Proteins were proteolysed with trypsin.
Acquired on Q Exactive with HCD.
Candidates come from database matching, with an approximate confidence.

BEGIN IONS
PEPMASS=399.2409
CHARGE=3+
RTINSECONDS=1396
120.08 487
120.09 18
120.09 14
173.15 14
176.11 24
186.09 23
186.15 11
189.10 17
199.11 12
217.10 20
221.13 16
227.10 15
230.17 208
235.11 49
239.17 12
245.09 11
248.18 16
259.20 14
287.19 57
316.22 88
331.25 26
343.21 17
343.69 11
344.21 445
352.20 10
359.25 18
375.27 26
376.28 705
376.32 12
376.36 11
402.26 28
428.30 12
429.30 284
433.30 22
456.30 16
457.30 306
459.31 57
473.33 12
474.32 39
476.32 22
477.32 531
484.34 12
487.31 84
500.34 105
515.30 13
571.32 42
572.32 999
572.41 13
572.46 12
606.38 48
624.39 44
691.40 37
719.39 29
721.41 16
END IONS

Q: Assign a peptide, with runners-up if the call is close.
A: [TMT6plex]-GGLDFTK[TMT6plex]
Confidence: 0.99

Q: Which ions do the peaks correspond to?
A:
* 120.08 = F immonium
* 230.17 = intact tag
* 239.17 = y2^2
* 259.20 = a1
* 287.19 = b1
* 316.22 = a2
* 344.21 = b2
* 359.25 = y1-NH3
* 376.28 = y1
* 429.30 = a3
* 457.30 = b3
* 459.31 = y2-H2O
* 477.32 = y2
* 572.32 = b4
* 606.38 = y3-H2O
* 624.39 = y3
* 691.40 = a5
* 719.39 = b5
* 721.41 = y4-H2O

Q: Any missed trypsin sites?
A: None present.

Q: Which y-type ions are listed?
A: y1, y2 and y3.

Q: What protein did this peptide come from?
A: Ribulose bisphosphate carboxylase large chain (rbcL, O03042), residues 195 to 201.